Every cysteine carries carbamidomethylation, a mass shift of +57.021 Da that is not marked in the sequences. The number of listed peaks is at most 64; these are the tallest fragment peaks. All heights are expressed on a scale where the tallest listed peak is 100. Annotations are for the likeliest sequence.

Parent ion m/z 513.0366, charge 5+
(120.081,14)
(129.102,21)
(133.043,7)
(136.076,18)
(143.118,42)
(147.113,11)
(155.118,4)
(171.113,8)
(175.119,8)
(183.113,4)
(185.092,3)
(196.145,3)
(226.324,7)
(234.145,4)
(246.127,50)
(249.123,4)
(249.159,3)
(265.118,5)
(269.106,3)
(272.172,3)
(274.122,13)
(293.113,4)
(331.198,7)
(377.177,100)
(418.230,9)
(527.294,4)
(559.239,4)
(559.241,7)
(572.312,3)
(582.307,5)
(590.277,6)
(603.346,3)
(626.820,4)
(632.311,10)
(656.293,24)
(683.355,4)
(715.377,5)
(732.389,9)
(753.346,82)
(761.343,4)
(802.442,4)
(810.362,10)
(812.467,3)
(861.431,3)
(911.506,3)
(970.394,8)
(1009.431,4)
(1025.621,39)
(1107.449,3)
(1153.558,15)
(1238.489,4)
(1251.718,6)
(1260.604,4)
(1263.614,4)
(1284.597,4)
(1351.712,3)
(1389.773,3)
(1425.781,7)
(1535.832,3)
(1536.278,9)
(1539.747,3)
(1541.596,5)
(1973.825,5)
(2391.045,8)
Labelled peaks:
- y1-H2O, 129.102
- Imm-C(cam), 133.043
- Imm-Y, 136.076
- a2, 143.118
- y1, 147.113
- b2, 171.113
- internal-SP, 185.092
- y2, 234.145
- internal-MH, 269.106
- y3, 331.198
- y7^2+, 377.177
- y4, 418.230
- y6, 590.277
- y7, 753.346
- y8, 810.362
- y9, 970.394
- y10, 1107.449
- y11, 1238.489
- y14, 1541.596
- y22, 2391.045
First choice: AVGRLEAVSHTSDMHCGYGDSPSK
P(correct): 0.99
Competing matches: none
Modifications: only the fixed ones | Elemental formula: C105H165N33O38S2 | Monoisotopic mass: 2560.1435 Da | Precursor mass error: +1.2 ppm | Taxon: Rattus norvegicus | Measured neutral mass: 2560.147 Da

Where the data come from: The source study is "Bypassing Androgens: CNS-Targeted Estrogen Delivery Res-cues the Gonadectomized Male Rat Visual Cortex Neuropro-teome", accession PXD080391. Sample: Rattus norvegicus. Sample conditions: strain: Brown Norway; material: visual cortex. The protease here was trypsin. Measured on Orbitrap Exploris 480.